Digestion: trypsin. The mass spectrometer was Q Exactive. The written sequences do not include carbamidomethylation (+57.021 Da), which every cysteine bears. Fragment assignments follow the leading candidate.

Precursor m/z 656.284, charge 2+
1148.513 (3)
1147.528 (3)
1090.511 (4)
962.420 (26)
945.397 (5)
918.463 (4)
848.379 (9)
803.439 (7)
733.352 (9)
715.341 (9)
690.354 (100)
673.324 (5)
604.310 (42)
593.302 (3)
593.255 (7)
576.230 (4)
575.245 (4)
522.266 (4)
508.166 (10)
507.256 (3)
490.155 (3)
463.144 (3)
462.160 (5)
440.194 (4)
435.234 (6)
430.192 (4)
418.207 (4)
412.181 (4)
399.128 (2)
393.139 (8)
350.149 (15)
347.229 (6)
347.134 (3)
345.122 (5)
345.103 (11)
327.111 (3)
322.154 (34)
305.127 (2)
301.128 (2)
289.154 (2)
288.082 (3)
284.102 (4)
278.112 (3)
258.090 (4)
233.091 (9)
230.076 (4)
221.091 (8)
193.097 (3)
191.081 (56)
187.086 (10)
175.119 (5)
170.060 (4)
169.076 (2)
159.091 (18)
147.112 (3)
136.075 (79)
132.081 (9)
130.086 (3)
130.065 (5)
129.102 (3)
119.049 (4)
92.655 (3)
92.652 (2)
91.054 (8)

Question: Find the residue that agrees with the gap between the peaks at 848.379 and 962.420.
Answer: A gap of 114.041 fits asparagine (N), residue mass 114.043.

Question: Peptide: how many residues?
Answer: The peptide is 10 residues long.

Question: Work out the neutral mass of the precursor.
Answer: Multiplying (m/z − 1.00728) by 2 gives a neutral mass of 1310.553 Da.

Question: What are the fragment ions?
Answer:
mz,ion
147.112,y1
347.229,y3
507.256,y4
604.310,y5
733.352,y6
848.379,y7
962.420,y8
350.149,b2
129.102,y1-H2O
130.086,y1-NH3
715.341,y6-H2O
945.397,y8-NH3
322.154,a2
230.076,int. ND
258.090,int. PC
301.128,int. WN
327.111,int. PCS-H2O
345.122,int. PCS
136.075,Imm-Y
159.091,Imm-W

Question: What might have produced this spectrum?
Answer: YWNDEPCSLK [0.99]

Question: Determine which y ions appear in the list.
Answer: y1, y3, y4, y5, y6, y7 and y8.

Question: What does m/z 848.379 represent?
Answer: m/z 848.379 = y7; the last 7 residues (DEPCSLK), charge 1+.